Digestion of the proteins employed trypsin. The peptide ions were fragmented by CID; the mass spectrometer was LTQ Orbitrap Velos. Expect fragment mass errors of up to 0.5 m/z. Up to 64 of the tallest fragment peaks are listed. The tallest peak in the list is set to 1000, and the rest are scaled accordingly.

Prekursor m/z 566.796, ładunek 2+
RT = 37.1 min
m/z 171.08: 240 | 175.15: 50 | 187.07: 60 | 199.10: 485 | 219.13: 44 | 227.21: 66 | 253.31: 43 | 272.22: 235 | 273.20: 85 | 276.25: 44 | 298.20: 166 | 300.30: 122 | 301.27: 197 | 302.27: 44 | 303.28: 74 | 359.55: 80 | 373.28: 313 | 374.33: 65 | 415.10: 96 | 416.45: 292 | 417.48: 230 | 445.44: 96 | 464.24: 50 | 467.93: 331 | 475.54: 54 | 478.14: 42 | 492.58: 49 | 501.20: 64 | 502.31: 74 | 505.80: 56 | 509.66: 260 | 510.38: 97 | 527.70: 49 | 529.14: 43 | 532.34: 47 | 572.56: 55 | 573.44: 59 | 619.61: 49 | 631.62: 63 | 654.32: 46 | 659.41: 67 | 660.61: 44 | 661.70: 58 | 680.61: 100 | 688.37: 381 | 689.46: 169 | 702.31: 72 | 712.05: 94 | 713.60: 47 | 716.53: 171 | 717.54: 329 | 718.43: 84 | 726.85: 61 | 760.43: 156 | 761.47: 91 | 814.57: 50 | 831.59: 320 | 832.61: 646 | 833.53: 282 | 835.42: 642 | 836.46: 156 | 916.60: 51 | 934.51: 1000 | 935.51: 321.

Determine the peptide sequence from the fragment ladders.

Since the precursor at m/z 566.796 has charge 2+, its neutral mass is 1131.577 Da.

y series read C-terminus first; origin at water plus a proton (19.018):
y2 276.25: +257.23 = tentatively A + W, or C(+57.02) + P, or E + K/Q, or R + T, order unknown
y3 373.28: +97.03 = P
y4 502.31: +129.03 = E
y? 688.37: +186.06 = tentatively W, or A + D, or E + G, or S + V, order unknown
y? 835.42: +147.05 = F
y? 934.51: +99.09 = V
Beyond the last y ion, up to the whole peptide (MH+): 198.07 = tentatively P + T, or V + V, order unknown

b ladder, read from the N-terminal end, beginning with a proton (1.007):
b2 199.10: +198.09 = tentatively P + T, or V + V, order unknown
b3 298.20: +99.10 = V
b4 445.44: +147.24 = F
b? 760.43: +314.99 = tentatively E + W, order unknown
From the end of the b ladder to the whole peptide (MH+, less water): 354.14 = an open gap

What the steps support is [198.09 Da]VF[186.06 Da]EP[257.23 Da]; they leave the rest open.

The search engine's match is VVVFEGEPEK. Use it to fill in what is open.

198.09: VV, 198.137 by calculation
186.06: EG, 186.064 by calculation
257.23: EK, 257.138 by calculation
Whole peptide: calculated 1131.581 Da, measured 1131.577.

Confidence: confident
Ion assignments: y8 (934.51) | y7 (835.42) | b2 (199.10) | y6 (688.37) | y8^2 (467.93) | y8 M+1 (935.51) | y3 (373.28) | a2 (171.08) | y6 M+1 (689.46) | b3 (298.20) | b7 (760.43) | y7 M+1 (836.46) | b4 (445.44) | b7 M+1 (761.47) | y4 (502.31) | y3 M+1 (374.33) | y2 (276.25)